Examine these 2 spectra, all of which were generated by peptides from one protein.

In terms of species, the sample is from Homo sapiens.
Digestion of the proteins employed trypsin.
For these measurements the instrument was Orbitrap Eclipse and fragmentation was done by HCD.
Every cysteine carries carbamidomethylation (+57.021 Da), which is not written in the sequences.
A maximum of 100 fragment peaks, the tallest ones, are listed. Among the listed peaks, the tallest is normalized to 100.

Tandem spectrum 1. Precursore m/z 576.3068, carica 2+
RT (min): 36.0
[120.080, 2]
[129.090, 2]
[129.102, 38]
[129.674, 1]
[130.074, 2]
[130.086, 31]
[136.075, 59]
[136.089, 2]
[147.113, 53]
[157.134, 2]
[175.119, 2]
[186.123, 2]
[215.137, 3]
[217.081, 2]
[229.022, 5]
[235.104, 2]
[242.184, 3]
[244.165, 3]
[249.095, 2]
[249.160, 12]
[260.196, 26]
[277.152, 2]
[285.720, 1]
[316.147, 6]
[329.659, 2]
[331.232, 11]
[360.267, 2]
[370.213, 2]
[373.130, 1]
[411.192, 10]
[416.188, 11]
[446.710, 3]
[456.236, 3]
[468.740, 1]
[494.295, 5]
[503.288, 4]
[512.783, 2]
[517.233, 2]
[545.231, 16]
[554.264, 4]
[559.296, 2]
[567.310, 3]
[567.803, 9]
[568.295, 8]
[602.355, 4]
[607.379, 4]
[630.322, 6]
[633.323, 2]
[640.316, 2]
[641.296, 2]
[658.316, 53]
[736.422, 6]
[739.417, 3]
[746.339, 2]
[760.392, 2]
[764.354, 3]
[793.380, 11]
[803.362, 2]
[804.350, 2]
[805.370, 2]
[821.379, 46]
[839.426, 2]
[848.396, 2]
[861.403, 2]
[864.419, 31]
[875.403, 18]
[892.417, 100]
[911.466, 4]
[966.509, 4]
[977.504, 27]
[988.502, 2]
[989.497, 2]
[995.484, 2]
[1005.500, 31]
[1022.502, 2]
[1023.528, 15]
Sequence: RGSDELYAIK
Posterior probability: 99%
Labelled peaks:
m/z 892.417: b_8
m/z 136.075: immonium Y
m/z 658.316: b_6
m/z 147.113: y_1
m/z 821.379: b_7
m/z 129.102: y_1-H2O
m/z 130.086: y_1-NH3
m/z 864.419: a_8
m/z 1005.500: b_9
m/z 977.504: y_9-H2O
m/z 260.196: y_2
m/z 545.231: b_5
m/z 249.160: internal LY-CO
m/z 793.380: a_7
m/z 331.232: y_3
m/z 416.188: b_4
m/z 411.192: b_7++
m/z 630.322: a_6
m/z 736.422: y_6
m/z 494.295: y_4
m/z 607.379: y_5
m/z 242.184: y_2-H2O
m/z 446.710: b_8++
m/z 641.296: b_6-NH3
m/z 517.233: a_5
m/z 277.152: internal LY
m/z 803.362: b_7-H2O
m/z 804.350: b_7-NH3
m/z 329.659: b_6++

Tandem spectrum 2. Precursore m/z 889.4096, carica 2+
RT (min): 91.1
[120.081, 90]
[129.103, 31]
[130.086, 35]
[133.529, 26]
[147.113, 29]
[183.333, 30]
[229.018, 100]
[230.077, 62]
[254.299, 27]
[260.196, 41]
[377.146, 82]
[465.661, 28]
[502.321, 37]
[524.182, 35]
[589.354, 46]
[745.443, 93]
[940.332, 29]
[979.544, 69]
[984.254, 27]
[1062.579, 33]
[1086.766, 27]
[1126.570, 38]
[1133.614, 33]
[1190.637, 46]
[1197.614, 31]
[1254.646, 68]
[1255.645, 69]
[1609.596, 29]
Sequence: NDFM[Oxidation]GAM[Oxidation]SFGVSELLK
Posterior probability: 99%
Labelled peaks:
m/z 745.443: y_7
m/z 120.081: immonium F
m/z 377.146: b_3
m/z 1255.645: y_12 isotope
m/z 979.544: y_9
m/z 1254.646: y_12
m/z 230.077: b_2
m/z 589.354: y_5
m/z 1190.637: y_12-CH4SO
m/z 260.196: y_2
m/z 1126.570: y_10
m/z 502.321: y_4
m/z 130.086: y_1-NH3
m/z 524.182: b_4
m/z 1133.614: y_11-CH4SO
m/z 1062.579: y_10-CH4SO
m/z 1197.614: y_11
m/z 129.103: y_1-H2O
m/z 147.113: y_1

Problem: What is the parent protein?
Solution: Protein kinase C gamma type (PRKCG, P05129).

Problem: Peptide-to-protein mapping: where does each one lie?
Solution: NDFMGAMSFGVSELLK (253-268), RGSDELYAIK (371-380).

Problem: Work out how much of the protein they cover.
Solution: Covered: 26 of 697 residues = 4%.